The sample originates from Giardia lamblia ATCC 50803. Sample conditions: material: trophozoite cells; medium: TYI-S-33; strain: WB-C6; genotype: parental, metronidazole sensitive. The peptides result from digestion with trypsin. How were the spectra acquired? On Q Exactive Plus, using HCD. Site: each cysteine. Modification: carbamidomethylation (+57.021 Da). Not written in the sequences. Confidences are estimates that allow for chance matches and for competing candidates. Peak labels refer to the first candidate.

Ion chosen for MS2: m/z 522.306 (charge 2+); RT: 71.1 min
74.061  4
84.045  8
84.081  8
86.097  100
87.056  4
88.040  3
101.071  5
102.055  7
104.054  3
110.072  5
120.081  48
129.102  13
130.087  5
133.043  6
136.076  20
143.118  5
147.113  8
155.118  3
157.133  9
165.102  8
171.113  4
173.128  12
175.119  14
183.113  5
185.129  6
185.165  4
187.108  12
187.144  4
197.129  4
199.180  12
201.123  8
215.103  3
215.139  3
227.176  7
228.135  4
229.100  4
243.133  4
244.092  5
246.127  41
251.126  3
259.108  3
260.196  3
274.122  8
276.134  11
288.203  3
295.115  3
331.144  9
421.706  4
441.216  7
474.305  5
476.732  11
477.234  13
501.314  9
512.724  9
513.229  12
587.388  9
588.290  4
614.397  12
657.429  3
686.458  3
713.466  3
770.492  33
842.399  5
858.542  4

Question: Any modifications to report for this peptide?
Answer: No.

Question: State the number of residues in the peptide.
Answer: 10 amino acid residues.

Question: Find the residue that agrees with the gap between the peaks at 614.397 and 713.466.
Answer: The observed gap, 99.069, agrees with the residue mass of valine (V), 99.068.

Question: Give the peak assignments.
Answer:
imm. L/I: 86.097
a1: 133.043
y1: 175.119
int(LGG): 228.135
a2: 246.127
b2: 274.122
b3: 331.144
y5: 501.314
y6: 614.397
y7: 713.466
y8: 770.492

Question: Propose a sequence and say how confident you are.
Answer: CIGVLGGLVR [99%]

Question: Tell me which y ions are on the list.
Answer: y1, y5, y6, y7 and y8.

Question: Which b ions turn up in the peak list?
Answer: b2 and b3.

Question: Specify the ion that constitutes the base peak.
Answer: m/z: 86.097 | Ion: imm. L/I | Description: the immonium ion of leucine or isoleucine

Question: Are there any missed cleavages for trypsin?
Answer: No site was missed.